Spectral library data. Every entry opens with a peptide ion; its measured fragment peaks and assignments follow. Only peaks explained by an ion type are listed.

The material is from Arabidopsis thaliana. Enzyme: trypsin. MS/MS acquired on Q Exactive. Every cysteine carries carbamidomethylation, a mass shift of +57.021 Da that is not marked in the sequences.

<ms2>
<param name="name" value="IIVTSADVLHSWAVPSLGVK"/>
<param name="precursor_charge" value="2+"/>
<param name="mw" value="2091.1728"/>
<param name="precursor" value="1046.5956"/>
<MZ>600.373 227.175 199.181 1393.755 303.203 1043.588 1180.647 1492.819 699.440 355.198 147.113 700.385 770.472 956.564 201.122 1293.728 416.287 326.244 375.151 1136.625 1666.880 1049.592 799.448 482.217 225.098 1665.875 582.361</MZ>
<int>100 44 41 21 21 20 17 15 14 14 12 12 11 10 9 8 8 7 6 6 5 5 4 3 3 3 2</int>
<assignment>"y6" "b2" "a2" "b13" "y3" "y10" "y11" "b14" "y7" "int(AVPS)" "y1" "b7" "y8" "y9" "int(VT)" "y12" "y4" "b3" "int(TSAD)" "b11" "y16+i" "b10" "b8" "int(HSWA)" "int(HS)" "y16" "y6-18"</assignment>
</ms2>
Confidence: very high